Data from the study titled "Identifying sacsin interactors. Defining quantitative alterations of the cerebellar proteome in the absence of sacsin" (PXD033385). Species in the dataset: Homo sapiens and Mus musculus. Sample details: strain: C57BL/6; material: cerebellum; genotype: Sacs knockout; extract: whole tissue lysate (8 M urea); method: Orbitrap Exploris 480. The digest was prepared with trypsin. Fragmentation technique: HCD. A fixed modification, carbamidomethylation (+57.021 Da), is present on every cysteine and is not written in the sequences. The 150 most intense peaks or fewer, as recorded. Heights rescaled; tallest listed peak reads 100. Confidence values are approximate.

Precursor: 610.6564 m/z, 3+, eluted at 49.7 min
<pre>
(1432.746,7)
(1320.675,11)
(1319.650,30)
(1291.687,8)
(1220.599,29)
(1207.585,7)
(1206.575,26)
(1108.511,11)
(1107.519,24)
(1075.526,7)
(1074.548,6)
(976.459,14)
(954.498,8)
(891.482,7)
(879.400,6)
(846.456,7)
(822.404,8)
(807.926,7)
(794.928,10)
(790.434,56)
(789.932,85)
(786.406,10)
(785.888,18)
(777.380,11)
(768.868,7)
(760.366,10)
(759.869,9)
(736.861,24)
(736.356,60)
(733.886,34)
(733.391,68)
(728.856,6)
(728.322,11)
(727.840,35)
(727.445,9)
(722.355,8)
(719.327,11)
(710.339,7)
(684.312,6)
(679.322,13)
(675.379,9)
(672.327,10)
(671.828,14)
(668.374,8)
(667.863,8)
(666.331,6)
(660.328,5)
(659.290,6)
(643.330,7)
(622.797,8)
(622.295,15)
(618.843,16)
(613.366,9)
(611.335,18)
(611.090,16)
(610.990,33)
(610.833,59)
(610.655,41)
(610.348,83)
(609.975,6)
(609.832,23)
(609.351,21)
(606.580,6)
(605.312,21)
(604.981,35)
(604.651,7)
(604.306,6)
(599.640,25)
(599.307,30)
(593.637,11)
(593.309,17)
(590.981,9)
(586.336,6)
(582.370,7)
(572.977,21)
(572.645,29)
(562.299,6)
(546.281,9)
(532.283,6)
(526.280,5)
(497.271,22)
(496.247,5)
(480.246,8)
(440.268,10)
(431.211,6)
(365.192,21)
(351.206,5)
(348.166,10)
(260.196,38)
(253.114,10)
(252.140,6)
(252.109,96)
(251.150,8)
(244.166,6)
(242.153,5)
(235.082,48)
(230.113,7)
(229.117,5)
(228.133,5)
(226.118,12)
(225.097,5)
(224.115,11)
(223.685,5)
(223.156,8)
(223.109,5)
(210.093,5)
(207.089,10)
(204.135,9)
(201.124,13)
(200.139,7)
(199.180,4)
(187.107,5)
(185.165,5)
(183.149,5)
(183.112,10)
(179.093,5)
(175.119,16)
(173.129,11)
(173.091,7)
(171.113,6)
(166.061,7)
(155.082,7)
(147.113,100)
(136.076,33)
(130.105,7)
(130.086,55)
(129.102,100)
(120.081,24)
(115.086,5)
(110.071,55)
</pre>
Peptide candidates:
#1 NHLMYAVREEVEVLK | high, 99%
Modifications: none; Calculated mass: 1828.9506 Da; Mass error: -1.7 ppm; Bond coverage: 10 of 14; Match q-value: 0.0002; Source protein: TSC22 domain family protein 3 (Tsc22d3, Q9Z2S7); Observed mass: 1828.947 Da
Peak annotations: {"110.07": "H immonium", "129.10": "y(1)-H2O", "130.09": "y(1)-NH3", "130.11": "y(1)-H2O+i", "136.08": "Y immonium", "147.11": "y(1)", "171.11": "int. AV", "201.12": "int. EV-CO", "223.16": "int. HL-CO", "224.12": "a(2)", "229.12": "int. EV", "235.08": "b(2)-NH3", "251.15": "int. HL", "252.11": "b(2)", "253.11": "b(2)+i", "260.20": "y(2)", "348.17": "b(3)-NH3", "365.19": "b(3)", "572.65": "y(14)(3+)", "572.98": "y(14)(3+)+i", "586.34": "y(10)(2+)", "604.65": "prec-H2O(3+)", "604.98": "prec-NH3(3+)", "605.31": "prec-NH3(3+)+i", "610.66": "prec(3+)", "610.99": "prec(3+)+i", "622.30": "b(10)(2+)", "622.80": "b(10)(2+)+i", "659.29": "b(5)", "667.86": "y(11)(2+)", "671.83": "b(11)(2+)", "672.33": "b(11)(2+)+i", "727.84": "b(12)-NH3(2+)", "733.39": "y(12)(2+)", "733.89": "y(12)(2+)+i", "736.36": "b(12)(2+)", "736.86": "b(12)(2+)+i", "777.38": "b(13)-NH3(2+)", "785.89": "b(13)(2+)", "789.93": "y(13)(2+)", "790.43": "y(13)(2+)+i"}